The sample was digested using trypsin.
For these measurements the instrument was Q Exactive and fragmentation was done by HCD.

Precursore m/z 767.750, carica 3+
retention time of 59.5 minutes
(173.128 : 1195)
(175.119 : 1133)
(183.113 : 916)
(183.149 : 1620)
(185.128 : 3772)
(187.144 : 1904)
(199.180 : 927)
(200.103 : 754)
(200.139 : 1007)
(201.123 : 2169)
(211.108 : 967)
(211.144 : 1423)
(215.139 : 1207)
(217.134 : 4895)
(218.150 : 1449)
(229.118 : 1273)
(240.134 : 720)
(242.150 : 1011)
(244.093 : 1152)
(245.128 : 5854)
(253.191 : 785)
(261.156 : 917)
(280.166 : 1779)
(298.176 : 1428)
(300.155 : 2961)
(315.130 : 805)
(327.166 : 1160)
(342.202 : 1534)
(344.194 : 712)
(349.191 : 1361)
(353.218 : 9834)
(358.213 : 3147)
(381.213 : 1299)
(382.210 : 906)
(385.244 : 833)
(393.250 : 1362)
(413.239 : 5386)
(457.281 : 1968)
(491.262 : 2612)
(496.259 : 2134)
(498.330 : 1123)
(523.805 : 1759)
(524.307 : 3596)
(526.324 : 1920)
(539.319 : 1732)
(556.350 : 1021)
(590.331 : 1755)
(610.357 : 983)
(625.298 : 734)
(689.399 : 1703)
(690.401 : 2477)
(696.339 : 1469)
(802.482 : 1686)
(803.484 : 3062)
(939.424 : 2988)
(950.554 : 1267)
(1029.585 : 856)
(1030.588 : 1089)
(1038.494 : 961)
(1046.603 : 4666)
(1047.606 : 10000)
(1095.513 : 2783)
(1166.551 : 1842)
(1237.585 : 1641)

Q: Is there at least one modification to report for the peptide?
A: No, none to report.

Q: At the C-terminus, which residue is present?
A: K, lysine.

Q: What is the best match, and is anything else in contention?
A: {"IALDIPLSIQAAGVNEAEFMAK": 0.90}

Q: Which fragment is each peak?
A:
185.128 b2
200.103 internal AAG
200.139 y2-H2O
201.123 y2-NH3
218.150 y2
280.166 internal PLS-H2O
298.176 internal PLS
300.155 internal ALD
315.130 internal NEA
342.202 internal LDI
349.191 y3
385.244 a4
413.239 b4
496.259 y4
498.330 a5
526.324 b5
539.319 internal PLSIQ
610.357 internal PLSIQA
625.298 y5
696.339 y6
939.424 y8
1038.494 y9
1047.606 b10-NH3
1095.513 y10
1166.551 y11
1237.585 y12

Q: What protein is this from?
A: Aldehyde-alcohol dehydrogenase (adhE, B6ENP6), residues 803 to 824.

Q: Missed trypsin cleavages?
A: No site was missed.

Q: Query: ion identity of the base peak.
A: The ion b10-NH3 accounts for m/z 1047.606: the first 10 residues (IALDIPLSIQ), charge 1+ after loss of ammonia.